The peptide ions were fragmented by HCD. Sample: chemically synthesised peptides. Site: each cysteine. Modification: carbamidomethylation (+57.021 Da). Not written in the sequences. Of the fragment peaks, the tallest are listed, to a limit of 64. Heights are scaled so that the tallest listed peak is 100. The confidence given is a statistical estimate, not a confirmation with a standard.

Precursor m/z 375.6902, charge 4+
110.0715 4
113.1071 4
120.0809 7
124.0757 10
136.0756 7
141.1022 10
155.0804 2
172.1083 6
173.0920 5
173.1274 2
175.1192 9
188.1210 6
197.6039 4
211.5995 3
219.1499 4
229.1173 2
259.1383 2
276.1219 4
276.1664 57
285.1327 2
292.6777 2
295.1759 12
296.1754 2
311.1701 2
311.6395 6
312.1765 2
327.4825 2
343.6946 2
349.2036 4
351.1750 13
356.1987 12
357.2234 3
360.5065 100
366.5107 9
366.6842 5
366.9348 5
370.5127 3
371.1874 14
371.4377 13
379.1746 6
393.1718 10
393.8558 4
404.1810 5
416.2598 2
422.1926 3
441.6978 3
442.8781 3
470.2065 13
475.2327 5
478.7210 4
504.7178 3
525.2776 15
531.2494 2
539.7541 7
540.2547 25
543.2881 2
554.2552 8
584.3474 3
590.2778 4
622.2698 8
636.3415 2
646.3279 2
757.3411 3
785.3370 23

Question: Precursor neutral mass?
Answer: In daltons, 1498.732, from (m/z − 1.00728) × 4.

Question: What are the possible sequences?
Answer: HFHEAYPGSVVTR
Assignment confidence: confident, 99%

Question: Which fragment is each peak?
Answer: [(110.0715, "imm. H"), (120.0809, "imm. F"), (136.0756, "imm. Y"), (155.0804, "int(PG)"), (175.1192, "y1"), (188.1210, "y3(2+)"), (211.5995, "b3(2+)"), (259.1383, "y2-NH3"), (276.1219, "b4(2+)"), (276.1664, "y2"), (285.1327, "b2"), (311.6395, "b5(2+)"), (349.2036, "y7-H2O(2+)"), (357.2234, "y3-H2O"), (371.1874, "prec-H2O(4+)"), (371.4377, "prec-NH3(4+)"), (393.1718, "b6(2+)"), (404.1810, "b3-H2O"), (422.1926, "b3"), (441.6978, "b7(2+)"), (470.2065, "b8(2+)"), (504.7178, "b9-H2O(2+)"), (554.2552, "b10-H2O(2+)"), (622.2698, "b5"), (757.3411, "a6"), (785.3370, "b6")]